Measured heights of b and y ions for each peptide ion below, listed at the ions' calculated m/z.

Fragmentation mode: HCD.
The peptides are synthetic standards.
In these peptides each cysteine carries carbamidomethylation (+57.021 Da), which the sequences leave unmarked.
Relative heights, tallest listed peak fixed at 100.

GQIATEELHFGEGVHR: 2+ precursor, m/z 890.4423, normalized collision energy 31
175.119 (27) "y(1)"
186.087 (100) "b(2)"
299.171 (41) "b(3)"
312.178 (15) "y(2)"
370.208 (11) "b(4)"
411.246 (4) "y(3)"
468.268 (32) "y(4)"
469.733 (13) "y(8)^2"
471.256 (5) "b(5)"
526.275 (7) "y(9)^2"
590.797 (4) "y(10)^2"
597.310 (6) "y(5)"
600.299 (4) "b(6)"
654.332 (55) "y(6)"
655.318 (12) "y(11)^2"
705.842 (21) "y(12)^2"
729.341 (9) "b(7)"
741.360 (32) "y(13)^2"
797.902 (24) "y(14)^2"
801.400 (66) "y(7)"
842.425 (5) "b(8)"
861.932 (2) "y(15)^2"
938.459 (94) "y(8)"
979.484 (15) "b(9)"
1051.543 (44) "y(9)"
1126.553 (10) "b(10)"
1180.586 (41) "y(10)"
1183.574 (4) "b(11)"
1309.628 (39) "y(11)"
1312.617 (6) "b(12)"
1410.676 (60) "y(12)"
1468.707 (4) "b(14)"
1481.713 (55) "y(13)"
1594.797 (11) "y(14)"
1605.766 (6) "b(15)"

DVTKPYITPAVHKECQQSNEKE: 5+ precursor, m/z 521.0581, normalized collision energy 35
148.060 (100) "y(1)"
215.103 (42) "b(2)"
276.155 (44) "y(2)"
303.640 (2) "y(5)^2"
316.150 (4) "b(3)"
405.198 (8) "y(3)"
444.245 (2) "b(4)"
459.750 (2) "b(8)^2"
472.877 (4) "y(11)^3"
505.900 (2) "y(12)^3"
519.241 (16) "y(4)"
529.579 (4) "y(13)^3"
541.298 (4) "b(5)"
561.930 (42) "y(14)^3"
595.613 (17) "y(15)^3"
606.273 (27) "y(5)"
640.283 (11) "y(10)^2"
704.361 (12) "b(6)"
708.812 (19) "y(11)^2"
720.013 (18) "y(18)^3"
734.332 (5) "y(6)"
758.346 (13) "y(12)^2"
793.865 (11) "y(13)^2"
817.445 (4) "b(7)"
842.391 (47) "y(14)^2"
892.915 (18) "y(15)^2"
949.457 (19) "y(16)^2"
1030.989 (10) "y(17)^2"
1151.463 (4) "y(9)"

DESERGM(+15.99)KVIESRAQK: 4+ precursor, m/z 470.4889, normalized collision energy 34
147.113 (19) "y(1)"
240.133 (2) "y(6)^3"
245.077 (43) "b(2)"
295.174 (50) "y(5)^2"
332.109 (2) "b(3)"
346.208 (2) "y(3)"
353.549 (2) "y(9)^3"
359.696 (5) "y(6)^2"
416.238 (32) "y(7)^2"
465.772 (21) "y(8)^2"
473.601 (8) "y(12)^3"
475.206 (1) "b(8)^2"
502.310 (1) "y(4)"
516.616 (12) "y(13)^3"
524.740 (5) "b(9)^2"
529.819 (4) "y(9)^2"
545.626 (100) "y(14)^3"
578.281 (3) "b(15)^3"
588.640 (6) "y(15)^3"
589.342 (9) "y(5)"
718.384 (19) "y(6)"
821.309 (2) "b(7)"
831.468 (18) "y(7)"
930.537 (3) "y(8)"

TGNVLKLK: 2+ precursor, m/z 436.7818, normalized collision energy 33
147.113 (71) "y(1)"
159.076 (73) "b(2)"
260.197 (68) "y(2)"
273.119 (73) "b(3)"
357.747 (10) "y(6)^2"
372.188 (21) "b(4)"
386.258 (22) "y(7)^2"
388.292 (54) "y(3)"
485.272 (9) "b(5)"
501.376 (100) "y(4)"
600.444 (58) "y(5)"
714.487 (57) "y(6)"
726.451 (11) "b(7)"
771.509 (64) "y(7)"

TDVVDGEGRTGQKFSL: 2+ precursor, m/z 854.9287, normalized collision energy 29
217.082 (58) "b(2)"
219.134 (7) "y(2)"
316.150 (100) "b(3)"
366.202 (5) "y(3)"
415.219 (13) "b(4)"
494.297 (15) "y(4)"
497.277 (3) "y(9)^2"
530.246 (10) "b(5)"
587.267 (2) "b(6)"
590.309 (25) "y(11)^2"
647.823 (10) "y(12)^2"
672.331 (7) "b(13)^2"
679.377 (3) "y(6)"
697.357 (22) "y(13)^2"
716.310 (3) "b(7)"
745.865 (66) "b(14)^2"
746.891 (33) "y(14)^2"
789.381 (29) "b(15)^2"
804.405 (6) "y(15)^2"
929.432 (29) "b(9)"
936.526 (2) "y(8)"
993.548 (20) "y(9)"
1030.480 (4) "b(10)"
1087.501 (3) "b(11)"
1122.590 (7) "y(10)"
1179.612 (41) "y(11)"
1215.560 (19) "b(12)"
1294.639 (50) "y(12)"
1343.655 (10) "b(13)"
1393.707 (22) "y(13)"
1492.775 (3) "y(14)"